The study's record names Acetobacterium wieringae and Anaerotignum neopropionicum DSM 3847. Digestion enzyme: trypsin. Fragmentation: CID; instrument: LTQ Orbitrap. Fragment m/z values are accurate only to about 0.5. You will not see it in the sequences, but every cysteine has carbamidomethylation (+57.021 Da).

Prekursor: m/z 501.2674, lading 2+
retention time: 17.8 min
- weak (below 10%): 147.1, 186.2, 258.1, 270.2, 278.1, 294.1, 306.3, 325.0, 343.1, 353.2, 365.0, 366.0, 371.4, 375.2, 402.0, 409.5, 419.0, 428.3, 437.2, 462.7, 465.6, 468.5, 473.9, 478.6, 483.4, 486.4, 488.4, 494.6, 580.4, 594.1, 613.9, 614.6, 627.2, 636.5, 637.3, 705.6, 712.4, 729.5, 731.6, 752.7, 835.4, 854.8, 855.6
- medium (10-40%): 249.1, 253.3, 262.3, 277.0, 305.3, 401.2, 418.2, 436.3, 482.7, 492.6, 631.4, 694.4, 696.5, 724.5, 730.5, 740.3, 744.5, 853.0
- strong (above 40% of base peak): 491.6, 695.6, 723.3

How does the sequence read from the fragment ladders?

The neutral mass of the precursor (m/z 501.2674, 2+) is 1000.520 Da.

y series | from C-terminus | start H2O + H+ (19.018):
y1 147.1: +128.1 = K/Q
y2 262.3: +115.2 = D
y3 375.2: +112.9 = L/I
y5 631.4: +256.2 = a mass that would fit K/Q + K/Q
y6 744.5: +113.1 = L/I
Remaining mass between the last y ion and MH+: 257.0 = possibly A + W, or C(+57.02) + P, or E + K/Q, or R + T (order not shown)

In the b series, reading runs from the N-terminus and begins at a proton (1.007):
b 258.1: +257.1 = possibly A + W, or C(+57.02) + P, or E + K/Q, or R + T (order not shown)
b 371.4: +113.3 = L/I
b 627.2: +255.8 = a mass that would fit K/Q + K/Q
b 740.3: +113.1 = L/I
b 855.6: +115.3 = D
Delta (MH+ - H2O - last b): 127.9 = K/Q

What the steps support is [gap 257.1]L[gap 255.8]LD(K/Q); they leave the rest open. Mass does not tell L from I, so L stands for either.

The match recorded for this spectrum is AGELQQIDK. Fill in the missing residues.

Gap 257.1 -> AGE (257.101)
Gap 255.8 -> QQ (256.117)
The whole peptide comes to 1000.519 Da, against 1000.520 measured.

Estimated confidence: 0.99
Fragment ions:
ion	m/z
y1	147.1
y2	262.3
y3	375.2
y5	631.4
y6	744.5
b3	258.1
b4	371.4
b6	627.2
b7	740.3
b8	855.6
y4-NH3	486.4
b4-H2O	353.2